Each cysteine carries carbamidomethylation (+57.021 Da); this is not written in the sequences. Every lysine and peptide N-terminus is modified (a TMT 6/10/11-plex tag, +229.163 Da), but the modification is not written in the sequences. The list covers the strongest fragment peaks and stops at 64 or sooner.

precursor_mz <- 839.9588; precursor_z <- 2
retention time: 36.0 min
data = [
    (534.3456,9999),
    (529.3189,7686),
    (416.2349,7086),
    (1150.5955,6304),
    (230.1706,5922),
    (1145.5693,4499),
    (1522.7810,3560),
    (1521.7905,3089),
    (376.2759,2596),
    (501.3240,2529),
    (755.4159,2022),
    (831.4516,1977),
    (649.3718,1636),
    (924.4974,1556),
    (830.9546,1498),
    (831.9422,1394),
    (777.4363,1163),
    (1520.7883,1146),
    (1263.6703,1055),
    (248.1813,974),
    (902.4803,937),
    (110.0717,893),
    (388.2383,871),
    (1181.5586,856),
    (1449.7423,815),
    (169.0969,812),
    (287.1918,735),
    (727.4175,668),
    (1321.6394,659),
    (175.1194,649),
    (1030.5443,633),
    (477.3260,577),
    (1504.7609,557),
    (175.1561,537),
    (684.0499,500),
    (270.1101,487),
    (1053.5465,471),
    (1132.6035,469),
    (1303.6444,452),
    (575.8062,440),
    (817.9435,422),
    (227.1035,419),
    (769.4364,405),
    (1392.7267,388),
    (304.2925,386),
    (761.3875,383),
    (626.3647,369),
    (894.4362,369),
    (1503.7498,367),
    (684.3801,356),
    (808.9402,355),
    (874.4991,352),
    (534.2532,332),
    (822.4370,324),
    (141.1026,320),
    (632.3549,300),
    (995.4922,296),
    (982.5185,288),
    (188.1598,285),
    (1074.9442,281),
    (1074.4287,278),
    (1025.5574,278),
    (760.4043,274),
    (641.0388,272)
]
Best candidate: GELPEFQDGTK
Match confidence: very high, 99%
Next best: none
Molecular formula: C69[13C]8H121N15[15N]2O24 | Calculated monoisotopic mass: 1677.8979 Da | Error: +3.0 ppm | Intensity explained: 74% | Bond coverage: 10 of 10 | Protein: AH receptor-interacting protein (Aip, Q5FWY5) | Residues: 23-33 | Taxon: Rattus norvegicus | Order not fixed by the main ion series: none
Fragment matches: y3+ at 534.3456, b3+ at 529.3189, b2+ at 416.2349, y8+ at 1150.5955, intact tag at 230.1706, b8+ at 1145.5693, y1+ at 376.2759, a3+ at 501.3240, b5+ at 755.4159, precursor-NH3++ at 831.4516, y4+ at 649.3718, y6+ at 924.4974, precursor-H2O++ at 830.9546, y5+ at 777.4363, y9+ at 1263.6703, b6+ at 902.4803, a2+ at 388.2383, b1+ at 287.1918, a5+ at 727.4175, b7+ at 1030.5443, y2+ at 477.3260, y7+ at 1053.5465, y8-H2O+ at 1132.6035, b10+ at 1303.6444, y8++ at 575.8062, int PE at 227.1035, y10+ at 1392.7267, b4+ at 626.3647, y9++ at 632.3549, y5-NH3+ at 760.4043

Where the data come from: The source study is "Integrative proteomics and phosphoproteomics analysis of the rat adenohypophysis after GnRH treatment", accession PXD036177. Species of origin: Rattus norvegicus. Proteolysis: trypsin. Instrument used: Q Exactive HF. Fragmentation used: HCD.